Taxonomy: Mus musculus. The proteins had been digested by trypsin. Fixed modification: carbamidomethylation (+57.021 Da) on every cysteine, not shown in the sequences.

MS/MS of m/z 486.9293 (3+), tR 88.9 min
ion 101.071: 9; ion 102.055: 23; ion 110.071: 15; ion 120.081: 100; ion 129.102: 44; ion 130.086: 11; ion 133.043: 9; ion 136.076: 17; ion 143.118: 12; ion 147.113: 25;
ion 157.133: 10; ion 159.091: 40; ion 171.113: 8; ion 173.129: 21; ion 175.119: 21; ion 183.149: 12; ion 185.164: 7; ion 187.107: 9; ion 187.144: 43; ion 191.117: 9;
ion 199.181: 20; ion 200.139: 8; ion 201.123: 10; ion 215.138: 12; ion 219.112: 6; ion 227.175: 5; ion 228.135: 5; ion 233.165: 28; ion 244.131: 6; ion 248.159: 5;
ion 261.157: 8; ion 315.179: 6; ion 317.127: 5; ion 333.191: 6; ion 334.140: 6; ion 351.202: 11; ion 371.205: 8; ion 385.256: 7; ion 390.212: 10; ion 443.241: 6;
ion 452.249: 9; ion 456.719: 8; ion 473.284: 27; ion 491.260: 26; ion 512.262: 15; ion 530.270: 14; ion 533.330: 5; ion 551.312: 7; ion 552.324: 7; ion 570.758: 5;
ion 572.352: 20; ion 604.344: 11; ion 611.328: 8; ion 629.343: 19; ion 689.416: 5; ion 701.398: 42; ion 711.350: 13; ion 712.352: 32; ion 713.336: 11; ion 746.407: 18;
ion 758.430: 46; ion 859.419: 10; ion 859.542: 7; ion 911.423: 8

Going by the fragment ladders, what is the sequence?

A precursor at m/z 486.9293 with charge 3+ means a neutral mass of 1457.766 Da.

y series (read from the C-terminus; start 19.018, water plus a proton):
y1 147.113: +128.095 = K
y2 333.191: +186.078 = W
y3 390.212: +57.021 = G
y4 491.260: +101.048 = T
y5 604.344: +113.084 = L/I
y6 701.398: +97.054 = P
Intact peptide (MH+) less the final y ion: 757.38 = unidentified residues

b ions in order from the N-terminus, measured from a proton (1.007):
b2 315.179: +314.172 = a gap (could be K + W, in either order)
b3 443.241: +128.062 = Q
b4 530.270: +87.029 = S
b5 629.343: +99.073 = V

From b 629.343, y 701.398 and the neutral mass: 129.04 = E

These steps get as far as (314.172 Da)QSVEPLTGWK, leaving the gaps open. I and L are not distinguished.

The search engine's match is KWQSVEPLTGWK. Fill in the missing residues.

314.172: KW, 314.174 by calculation
The whole peptide comes to 1457.767 Da, against 1457.766 measured.

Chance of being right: 0.99
Marked peaks: 129.102 -> y(1)-18; 701.398 -> y(6); 159.091 -> immonium W; 491.260 -> y(4); 147.113 -> y(1); 102.055 -> immonium E; 629.343 -> b(5); 512.262 -> b(4)-18; 530.270 -> b(4); 130.086 -> y(1)-17; 604.344 -> y(5); 351.202 -> y(6)^2; 390.212 -> y(3); 101.071 -> immonium Q; 611.328 -> b(5)-18; 443.241 -> b(3); 333.191 -> y(2); 315.179 -> b(2)